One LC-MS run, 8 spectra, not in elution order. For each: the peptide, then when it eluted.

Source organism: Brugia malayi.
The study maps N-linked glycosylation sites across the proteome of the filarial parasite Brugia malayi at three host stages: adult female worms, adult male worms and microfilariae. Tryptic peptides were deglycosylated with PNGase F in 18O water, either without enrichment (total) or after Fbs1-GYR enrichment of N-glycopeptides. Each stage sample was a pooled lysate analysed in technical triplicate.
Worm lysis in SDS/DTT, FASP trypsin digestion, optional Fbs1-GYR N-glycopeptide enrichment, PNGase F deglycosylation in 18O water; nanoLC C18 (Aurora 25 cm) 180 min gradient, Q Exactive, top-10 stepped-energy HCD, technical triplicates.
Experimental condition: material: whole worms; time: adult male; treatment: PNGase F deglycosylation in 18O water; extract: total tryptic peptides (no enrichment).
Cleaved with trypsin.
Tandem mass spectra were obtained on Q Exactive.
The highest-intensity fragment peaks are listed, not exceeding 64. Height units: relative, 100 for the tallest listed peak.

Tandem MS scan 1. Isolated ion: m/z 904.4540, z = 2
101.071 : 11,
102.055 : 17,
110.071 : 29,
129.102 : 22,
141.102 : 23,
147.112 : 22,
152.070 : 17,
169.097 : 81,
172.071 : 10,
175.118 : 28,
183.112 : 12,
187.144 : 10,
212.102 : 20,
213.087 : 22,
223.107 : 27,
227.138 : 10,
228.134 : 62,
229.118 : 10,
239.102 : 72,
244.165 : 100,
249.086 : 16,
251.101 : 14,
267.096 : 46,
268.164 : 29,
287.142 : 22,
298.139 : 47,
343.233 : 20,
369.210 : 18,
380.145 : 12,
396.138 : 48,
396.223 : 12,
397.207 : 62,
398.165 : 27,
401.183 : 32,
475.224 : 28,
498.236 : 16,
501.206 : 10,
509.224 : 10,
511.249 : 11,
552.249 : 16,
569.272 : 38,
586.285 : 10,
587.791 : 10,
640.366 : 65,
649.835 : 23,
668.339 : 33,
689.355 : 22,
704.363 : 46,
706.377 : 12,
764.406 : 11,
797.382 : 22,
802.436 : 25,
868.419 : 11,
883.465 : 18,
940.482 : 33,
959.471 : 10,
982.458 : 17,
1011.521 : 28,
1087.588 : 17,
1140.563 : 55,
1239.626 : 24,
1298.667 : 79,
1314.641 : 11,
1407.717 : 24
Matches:
* (ac)-MINPAVEAGGWPAEVPK (very high)
Fragment assignments:
| m/z | ion |
|---|---|
| 244.165 | y_2 |
| 640.366 | y_6 |
| 397.207 | internal PAVE |
| 1140.563 | y_11 |
| 298.139 | internal PAE |
| 704.363 | y_14++ |
| 569.272 | b_5 |
| 668.339 | b_6 |
| 940.482 | y_9 |
| 401.183 | b_3 |
| 268.164 | internal PAV |
| 1011.521 | y_10 |
| 1239.626 | y_12 |
| 1407.717 | y_14 |
| 287.142 | b_2 |
| 129.102 | y_1-H2O |
| 147.112 | y_1 |
| 797.382 | b_7 |
| 343.233 | y_3 |
| 883.465 | y_8 |
| 102.055 | Imm-E |
| 982.458 | b_10 |
| 552.249 | b_5-NH3 |
| 498.236 | b_4 |
| 396.223 | internal INPA |
| 868.419 | b_8 |
| 227.138 | y_2-NH3 |
RT (min): 134.3

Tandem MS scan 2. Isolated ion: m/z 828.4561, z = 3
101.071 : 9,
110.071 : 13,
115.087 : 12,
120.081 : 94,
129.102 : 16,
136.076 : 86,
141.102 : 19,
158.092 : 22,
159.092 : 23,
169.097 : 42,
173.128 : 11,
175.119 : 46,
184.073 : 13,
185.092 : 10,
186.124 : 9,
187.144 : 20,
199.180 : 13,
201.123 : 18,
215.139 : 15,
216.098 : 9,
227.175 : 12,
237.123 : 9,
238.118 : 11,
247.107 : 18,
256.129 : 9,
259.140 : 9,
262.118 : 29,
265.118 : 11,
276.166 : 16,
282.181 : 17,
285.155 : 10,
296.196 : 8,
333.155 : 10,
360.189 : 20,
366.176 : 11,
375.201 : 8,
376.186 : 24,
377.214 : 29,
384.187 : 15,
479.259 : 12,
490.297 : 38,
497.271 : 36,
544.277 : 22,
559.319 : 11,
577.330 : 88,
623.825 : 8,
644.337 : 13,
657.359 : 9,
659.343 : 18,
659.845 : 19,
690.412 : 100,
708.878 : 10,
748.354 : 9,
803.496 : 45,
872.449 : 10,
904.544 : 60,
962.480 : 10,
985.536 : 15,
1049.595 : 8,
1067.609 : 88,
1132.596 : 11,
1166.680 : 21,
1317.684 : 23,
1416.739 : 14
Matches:
* AGSPAIFDILFNAVYTLISLTTR (very high)
Fragment assignments:
| m/z | ion |
|---|---|
| 690.412 | y_6 |
| 120.081 | Imm-F |
| 1067.609 | y_9 |
| 577.330 | y_5 |
| 136.076 | Imm-Y |
| 904.544 | y_8 |
| 175.119 | y_1 |
| 803.496 | y_7 |
| 169.097 | internal PA |
| 490.297 | y_4 |
| 497.271 | b_6 |
| 377.214 | y_3 |
| 262.118 | internal FN |
| 376.186 | internal IFD |
| 1317.684 | b_13 |
| 544.277 | internal PAIFD |
| 158.092 | y_1-NH3 |
| 1166.680 | y_10 |
| 187.144 | internal TL-CO |
| 360.189 | y_3-NH3 |
| 141.102 | internal PA-CO |
| 201.123 | internal IS |
| 247.107 | internal YT-H2O |
| 282.181 | internal PAI |
| 276.166 | y_2 |
| 384.187 | b_5 |
| 985.536 | b_10 |
| 215.139 | internal TL |
| 1416.739 | b_14 |
| 199.180 | internal IL-CO |
| 644.337 | b_7 |
| 479.259 | b_6-H2O |
| 227.175 | internal IL |
| 265.118 | internal YT |
| 173.128 | internal IS-CO |
| 1132.596 | b_11 |
| 559.319 | y_5-H2O |
| 366.176 | b_5-H2O |
| 238.118 | internal SPA-H2O |
| 333.155 | internal FNA |
| 872.449 | b_9 |
| 185.092 | internal SP |
| 285.155 | internal NAV |
| 101.071 | a_2 |
| 259.140 | y_2-NH3 |
| 256.129 | internal SPA |
| 237.123 | internal YT-CO |
| 657.359 | internal PAIFDI |
| 216.098 | b_3 |
| 375.201 | internal LFN |
| 1049.595 | y_9-H2O |
RT (min): 164.5

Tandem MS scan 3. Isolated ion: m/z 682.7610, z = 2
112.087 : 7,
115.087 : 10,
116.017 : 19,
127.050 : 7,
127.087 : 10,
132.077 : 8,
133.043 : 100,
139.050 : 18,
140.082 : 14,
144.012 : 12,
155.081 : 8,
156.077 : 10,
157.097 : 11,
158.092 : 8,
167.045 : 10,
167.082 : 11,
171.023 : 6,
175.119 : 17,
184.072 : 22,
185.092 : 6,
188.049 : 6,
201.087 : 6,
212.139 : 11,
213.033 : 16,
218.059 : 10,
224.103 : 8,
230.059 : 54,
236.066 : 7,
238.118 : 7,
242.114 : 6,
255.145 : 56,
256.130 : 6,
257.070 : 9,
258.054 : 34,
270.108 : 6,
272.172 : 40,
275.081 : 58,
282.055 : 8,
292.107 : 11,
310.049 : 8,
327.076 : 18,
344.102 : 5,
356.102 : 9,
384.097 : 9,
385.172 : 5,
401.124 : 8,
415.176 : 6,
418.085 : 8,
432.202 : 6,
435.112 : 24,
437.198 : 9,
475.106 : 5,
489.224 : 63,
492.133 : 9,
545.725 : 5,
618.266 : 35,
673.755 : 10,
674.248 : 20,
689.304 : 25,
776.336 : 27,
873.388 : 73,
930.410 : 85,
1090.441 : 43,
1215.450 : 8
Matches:
* C(cam)NC(cam)GPSAEGC(cam)PR (very high)
Fragment assignments:
| m/z | ion |
|---|---|
| 133.043 | a_1 |
| 930.410 | y_9 |
| 873.388 | y_8 |
| 489.224 | y_4 |
| 275.081 | b_2 |
| 255.145 | y_2-NH3 |
| 1090.441 | y_10 |
| 272.172 | y_2 |
| 618.266 | y_5 |
| 258.054 | b_2-NH3 |
| 776.336 | y_7 |
| 689.304 | y_6 |
| 435.112 | b_3 |
| 674.248 | prec-NH3++ |
| 175.119 | y_1 |
| 167.082 | internal PS-H2O |
| 157.097 | internal PS-CO |
| 218.059 | internal C(cam)G |
| 127.087 | internal GP-CO |
| 673.755 | prec-H2O++ |
| 437.198 | y_8++ |
| 492.133 | b_4 |
| 257.070 | b_2-H2O |
| 418.085 | b_3-NH3 |
| 224.103 | internal GPS-H2O |
| 158.092 | y_1-NH3 |
| 155.081 | internal GP |
| 238.118 | internal PSA-H2O |
| 112.087 | Imm-R-NH3 |
| 432.202 | y_3 |
| 256.130 | internal PSA |
| 242.114 | internal GPS |
| 185.092 | internal PS |
| 201.087 | internal AE |
| 415.176 | y_3-NH3 |
| 385.172 | internal PSAE |
| 475.106 | b_4-NH3 |
| 545.725 | y_10++ |
RT (min): 80.8

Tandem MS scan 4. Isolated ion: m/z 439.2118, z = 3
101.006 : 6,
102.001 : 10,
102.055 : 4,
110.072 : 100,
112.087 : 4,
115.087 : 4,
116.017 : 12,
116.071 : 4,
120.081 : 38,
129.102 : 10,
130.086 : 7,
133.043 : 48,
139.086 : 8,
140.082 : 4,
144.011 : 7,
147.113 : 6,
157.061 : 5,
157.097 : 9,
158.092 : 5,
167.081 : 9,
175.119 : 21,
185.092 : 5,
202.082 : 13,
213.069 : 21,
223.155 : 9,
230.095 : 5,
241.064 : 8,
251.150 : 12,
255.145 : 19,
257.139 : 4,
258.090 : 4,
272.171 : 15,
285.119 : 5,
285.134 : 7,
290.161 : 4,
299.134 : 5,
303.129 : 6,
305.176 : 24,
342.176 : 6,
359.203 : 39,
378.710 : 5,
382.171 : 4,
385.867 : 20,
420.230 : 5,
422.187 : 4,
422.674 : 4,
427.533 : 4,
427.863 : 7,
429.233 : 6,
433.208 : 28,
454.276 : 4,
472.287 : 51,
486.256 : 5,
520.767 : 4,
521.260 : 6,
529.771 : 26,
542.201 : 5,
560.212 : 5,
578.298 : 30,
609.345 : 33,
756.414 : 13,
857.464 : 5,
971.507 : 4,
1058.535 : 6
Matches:
* C(cam)PSNTFHLSPR (very high)
Fragment assignments:
| m/z | ion |
|---|---|
| 110.072 | Imm-H |
| 472.287 | y_4 |
| 133.043 | a_1 |
| 359.203 | y_3 |
| 120.081 | Imm-F |
| 609.345 | y_5 |
| 578.298 | y_10++ |
| 433.208 | prec-H2O+++ |
| 529.771 | y_9++ |
| 305.176 | y_5++ |
| 175.119 | y_1 |
| 385.867 | y_10+++ |
| 255.145 | y_2-NH3 |
| 272.171 | y_2 |
| 202.082 | internal SN |
| 756.414 | y_6 |
| 251.150 | internal HL |
| 157.097 | internal PS-CO |
| 167.081 | internal PS-H2O |
| 223.155 | internal HL-CO |
| 285.134 | internal FH |
| 521.260 | y_9-NH3++ |
| 429.233 | y_7++ |
| 342.176 | y_3-NH3 |
| 1058.535 | y_9 |
| 303.129 | internal SNT |
| 420.230 | y_7-H2O++ |
| 857.464 | y_7 |
| 486.256 | y_8++ |
| 158.092 | y_1-NH3 |
| 542.201 | b_5-H2O |
| 185.092 | internal PS |
| 285.119 | internal SNT-H2O |
| 560.212 | b_5 |
| 230.095 | a_2 |
| 378.710 | y_6++ |
| 299.134 | internal PSN |
| 971.507 | y_8 |
| 258.090 | b_2 |
| 257.139 | internal FH-CO |
| 112.087 | Imm-R-NH3 |
| 454.276 | y_4-H2O |
| 520.767 | y_9-H2O++ |
| 422.674 | b_7++ |
RT (min): 138.3

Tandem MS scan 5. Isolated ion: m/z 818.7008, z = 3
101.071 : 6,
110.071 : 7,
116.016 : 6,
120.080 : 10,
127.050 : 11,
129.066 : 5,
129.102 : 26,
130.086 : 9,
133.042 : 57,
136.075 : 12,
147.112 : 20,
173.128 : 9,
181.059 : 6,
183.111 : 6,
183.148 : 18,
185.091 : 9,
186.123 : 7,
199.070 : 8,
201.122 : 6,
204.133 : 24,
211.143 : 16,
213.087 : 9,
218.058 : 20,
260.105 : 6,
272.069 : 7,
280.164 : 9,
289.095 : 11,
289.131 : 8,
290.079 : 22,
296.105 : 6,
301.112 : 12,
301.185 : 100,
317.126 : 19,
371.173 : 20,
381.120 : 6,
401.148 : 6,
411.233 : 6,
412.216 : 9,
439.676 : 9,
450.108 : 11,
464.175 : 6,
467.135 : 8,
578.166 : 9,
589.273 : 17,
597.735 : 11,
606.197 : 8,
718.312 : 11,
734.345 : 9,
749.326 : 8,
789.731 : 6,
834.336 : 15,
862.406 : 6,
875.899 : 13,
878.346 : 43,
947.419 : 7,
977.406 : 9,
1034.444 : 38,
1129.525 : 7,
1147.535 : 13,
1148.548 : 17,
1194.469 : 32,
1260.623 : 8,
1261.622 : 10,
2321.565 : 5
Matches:
* LSPLC(cam)YGAGDLIC(cam)GVC(cam)EC(cam)QPGK (very high)
Fragment assignments:
| m/z | ion |
|---|---|
| 301.185 | y_3 |
| 133.042 | Imm-C(cam) |
| 878.346 | y_7 |
| 1034.444 | b_10 |
| 1194.469 | y_10 |
| 129.102 | y_1-H2O |
| 204.133 | y_2 |
| 290.079 | internal C(cam)E |
| 371.173 | internal PLC(cam) |
| 147.112 | y_1 |
| 218.058 | internal C(cam)G |
| 317.126 | internal C(cam)GV |
| 183.148 | internal PL-CO |
| 1148.548 | b_11 13C |
| 589.273 | y_5 |
| 211.143 | internal PL |
| 1147.535 | b_11 |
| 136.075 | Imm-Y |
| 301.112 | internal GAGD |
| 289.095 | internal C(cam)Q |
| 718.312 | y_6 |
| 450.108 | internal C(cam)EC(cam) |
| 597.735 | y_10++ |
| 1261.622 | b_12 13C |
| 280.164 | b_3-H2O |
| 578.166 | internal C(cam)EC(cam)Q |
| 439.676 | y_7++ |
| 977.406 | y_8 |
| 130.086 | y_1-NH3 |
| 412.216 | y_4-NH3 |
| 734.345 | b_6 |
| 185.091 | internal SP |
| 173.128 | a_2 |
| 1260.623 | b_12 |
| 1129.525 | b_11-H2O |
| 272.069 | internal C(cam)E-H2O |
| 186.123 | y_2-H2O |
| 381.120 | internal C(cam)YG |
| 101.071 | Imm-Q |
| 411.233 | y_4-H2O |
| 201.122 | b_2 |
| 260.105 | internal VC(cam) |
| 862.406 | b_8 |
| 183.111 | b_2-H2O |
| 129.066 | internal GA |
RT (min): 140.7

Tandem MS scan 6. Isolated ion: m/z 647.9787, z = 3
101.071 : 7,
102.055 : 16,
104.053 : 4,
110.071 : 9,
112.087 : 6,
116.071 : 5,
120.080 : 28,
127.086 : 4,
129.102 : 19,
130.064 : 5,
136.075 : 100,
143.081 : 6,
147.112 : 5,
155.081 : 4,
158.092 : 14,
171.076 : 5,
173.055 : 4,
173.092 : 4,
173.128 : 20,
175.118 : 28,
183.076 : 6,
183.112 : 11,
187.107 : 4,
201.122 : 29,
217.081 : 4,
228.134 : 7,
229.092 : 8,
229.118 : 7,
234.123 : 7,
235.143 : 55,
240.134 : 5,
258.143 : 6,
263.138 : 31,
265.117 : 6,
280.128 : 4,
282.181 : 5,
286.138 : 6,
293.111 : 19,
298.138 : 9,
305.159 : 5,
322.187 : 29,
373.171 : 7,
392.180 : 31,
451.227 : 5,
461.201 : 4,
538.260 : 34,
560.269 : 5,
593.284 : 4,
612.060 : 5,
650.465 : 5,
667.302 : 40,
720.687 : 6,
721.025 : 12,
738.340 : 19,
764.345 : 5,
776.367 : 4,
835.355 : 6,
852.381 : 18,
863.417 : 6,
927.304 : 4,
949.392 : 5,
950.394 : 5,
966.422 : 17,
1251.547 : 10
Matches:
* VYEVSLGDLNNAESEFR (very high)
Fragment assignments:
| m/z | ion |
|---|---|
| 136.075 | Imm-Y |
| 235.143 | a_2 |
| 667.302 | y_5 |
| 538.260 | y_4 |
| 392.180 | b_3 |
| 263.138 | b_2 |
| 201.122 | internal SL |
| 322.187 | y_2 |
| 120.080 | Imm-F |
| 175.118 | y_1 |
| 173.128 | internal SL-CO |
| 293.111 | internal YE |
| 738.340 | y_6 |
| 852.381 | y_7 |
| 966.422 | y_8 |
| 102.055 | Imm-E |
| 158.092 | y_1-NH3 |
| 183.112 | internal SL-H2O |
| 1251.547 | y_11 |
| 229.092 | internal NN |
| 228.134 | internal LN |
| 229.118 | internal EV |
| 373.171 | internal SLGD |
| 258.143 | internal SLG |
| 835.355 | y_7-NH3 |
| 863.417 | b_8 |
| 286.138 | internal LGD |
| 265.117 | internal YE-CO |
| 112.087 | Imm-R-NH3 |
| 950.394 | y_8-NH3 13C |
| 451.227 | y_3 |
| 240.134 | internal SLG-H2O |
| 305.159 | y_2-NH3 |
| 949.392 | y_8-NH3 |
| 560.269 | b_5-H2O |
| 187.107 | internal VS |
| 173.055 | internal GD |
| 217.081 | internal ES |
RT (min): 139.3

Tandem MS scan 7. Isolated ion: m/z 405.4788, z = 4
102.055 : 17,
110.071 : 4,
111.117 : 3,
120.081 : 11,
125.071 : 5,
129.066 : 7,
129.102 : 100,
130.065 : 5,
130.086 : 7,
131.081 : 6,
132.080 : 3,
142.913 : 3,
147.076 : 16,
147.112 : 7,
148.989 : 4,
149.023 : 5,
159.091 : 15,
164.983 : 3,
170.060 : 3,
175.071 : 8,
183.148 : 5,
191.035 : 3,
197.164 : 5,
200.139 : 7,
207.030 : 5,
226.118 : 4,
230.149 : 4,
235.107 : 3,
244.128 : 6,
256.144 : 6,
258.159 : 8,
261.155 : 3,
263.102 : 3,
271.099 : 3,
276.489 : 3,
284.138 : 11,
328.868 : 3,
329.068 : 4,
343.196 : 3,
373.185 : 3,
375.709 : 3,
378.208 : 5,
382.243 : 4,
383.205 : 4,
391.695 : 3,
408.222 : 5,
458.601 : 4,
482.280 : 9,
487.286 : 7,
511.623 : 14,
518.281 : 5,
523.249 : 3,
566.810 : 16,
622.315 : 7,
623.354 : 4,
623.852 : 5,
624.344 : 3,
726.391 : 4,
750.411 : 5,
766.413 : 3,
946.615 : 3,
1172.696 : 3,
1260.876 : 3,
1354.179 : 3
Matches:
* SSAKLPWVKVDFNK (very high)
Fragment assignments:
| m/z | ion |
|---|---|
| 129.102 | y_1-H2O |
| 147.076 | a_2 |
| 566.810 | y_9++ |
| 159.091 | Imm-W |
| 120.081 | Imm-F |
| 482.280 | y_12+++ |
| 175.071 | b_2 |
| 487.286 | b_5 |
| 622.315 | y_5 |
| 130.086 | y_1-NH3 |
| 147.112 | y_1 |
| 131.081 | y_2++ |
| 244.128 | y_2-NH3 |
| 378.208 | y_9+++ |
| 623.852 | y_10++ 13C |
| 408.222 | y_3 |
| 750.411 | y_6 |
| 518.281 | y_8++ |
| 383.205 | internal PWV |
| 458.601 | y_11+++ |
| 623.354 | y_10++ |
| 523.249 | y_4 |
| 375.709 | y_6++ |
| 343.196 | internal KVD |
| 261.155 | y_2 |
RT (min): 161.3

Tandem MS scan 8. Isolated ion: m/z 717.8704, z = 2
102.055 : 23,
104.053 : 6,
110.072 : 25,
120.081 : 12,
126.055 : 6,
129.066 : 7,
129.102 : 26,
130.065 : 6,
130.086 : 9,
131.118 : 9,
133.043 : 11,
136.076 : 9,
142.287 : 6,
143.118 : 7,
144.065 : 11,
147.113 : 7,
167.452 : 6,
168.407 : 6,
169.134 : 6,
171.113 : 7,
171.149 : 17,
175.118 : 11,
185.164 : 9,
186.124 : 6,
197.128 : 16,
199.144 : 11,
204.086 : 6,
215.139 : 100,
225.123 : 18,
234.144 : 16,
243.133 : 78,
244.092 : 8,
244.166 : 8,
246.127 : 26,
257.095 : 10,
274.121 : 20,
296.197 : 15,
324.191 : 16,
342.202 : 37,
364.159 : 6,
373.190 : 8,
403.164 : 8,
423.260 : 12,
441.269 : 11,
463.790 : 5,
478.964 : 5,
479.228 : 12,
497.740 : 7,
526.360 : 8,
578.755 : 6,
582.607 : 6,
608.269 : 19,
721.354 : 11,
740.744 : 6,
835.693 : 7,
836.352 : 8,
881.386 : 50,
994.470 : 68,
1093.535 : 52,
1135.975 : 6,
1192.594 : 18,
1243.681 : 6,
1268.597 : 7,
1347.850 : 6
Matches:
* ELVVLC(cam)IENMSK (very high)
Fragment assignments:
| m/z | ion |
|---|---|
| 215.139 | a_2 |
| 243.133 | b_2 |
| 994.470 | y_8 |
| 1093.535 | y_9 |
| 881.386 | y_7 |
| 342.202 | b_3 |
| 129.102 | y_1-H2O |
| 246.127 | internal LC(cam)-CO |
| 102.055 | a_1 |
| 274.121 | internal LC(cam) |
| 608.269 | y_5 |
| 1192.594 | y_10 |
| 225.123 | b_2-H2O |
| 171.149 | internal VV-CO |
| 324.191 | b_3-H2O |
| 234.144 | y_2 |
| 423.260 | b_4-H2O |
| 479.228 | y_4 |
| 199.144 | internal VV |
| 441.269 | b_4 |
| 133.043 | Imm-C(cam) |
| 721.354 | y_6 |
| 130.086 | y_1-NH3 |
| 373.190 | internal VLC(cam) |
| 244.092 | internal EN |
| 403.164 | internal C(cam)IE |
| 497.740 | y_8++ |
| 147.113 | y_1 |
| 104.053 | Imm-M |
RT (min): 147.3